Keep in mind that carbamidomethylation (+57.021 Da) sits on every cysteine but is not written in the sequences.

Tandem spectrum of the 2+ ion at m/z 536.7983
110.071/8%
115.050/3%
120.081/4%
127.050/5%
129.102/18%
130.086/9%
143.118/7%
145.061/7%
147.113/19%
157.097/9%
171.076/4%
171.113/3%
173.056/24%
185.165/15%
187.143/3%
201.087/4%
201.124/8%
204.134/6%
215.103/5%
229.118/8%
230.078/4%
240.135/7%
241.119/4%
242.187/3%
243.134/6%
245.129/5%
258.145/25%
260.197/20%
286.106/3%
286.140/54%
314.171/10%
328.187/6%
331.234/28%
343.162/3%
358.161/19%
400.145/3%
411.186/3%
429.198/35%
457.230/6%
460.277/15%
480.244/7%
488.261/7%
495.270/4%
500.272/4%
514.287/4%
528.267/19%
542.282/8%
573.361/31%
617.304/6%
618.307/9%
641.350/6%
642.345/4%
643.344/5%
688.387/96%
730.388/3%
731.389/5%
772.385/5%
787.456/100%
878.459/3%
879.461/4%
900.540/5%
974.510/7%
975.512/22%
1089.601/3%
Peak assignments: y1 +K at 147.113 | y2 +L at 260.197 | y3 +A at 331.234 | y4 +E at 460.277 | y5 +L at 573.361 | y6 +D at 688.387 | y7 +V at 787.456 | y8 +L at 900.540 | b2 +DG at 173.056 | b3 +L at 286.140 | y1-H2O at 129.102 | y1-NH3 at 130.086 | y2-H2O at 242.187 | a2 at 145.061 | a3 at 258.145 | internal GL-CO at 143.118 | internal GL at 171.113 | internal EA at 201.087 | internal DL-CO at 201.124 | internal VD at 215.103 | internal DL at 229.118 | internal LE at 243.134 | internal LEA at 314.171 | internal LVD at 328.187 | internal DLE at 358.161 | internal DLEA at 429.198 | internal VDLE at 457.230
Candidate peptides:
- DGLVDLEALK (prob. 99%)
Elemental formula: C47H81N11O17
Theoretical neutral mass: 1071.5812 Da
Precursor mass error: +0.8 ppm
Intensity explained: 72%
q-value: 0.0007
Residues the ladder does not order: D1-G2
Further peaks fit a co-eluting peptide: VGGDSTLPFLHFEGK (3+), giving b2 at 157.097 | y2 at 204.134 | y4 at 480.244 | y5 at 617.304 | y6 at 730.388 | y8 at 974.510

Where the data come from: Peptides were produced with trypsin as the protease. Instrument = Orbitrap Exploris 480; fragmentation = HCD.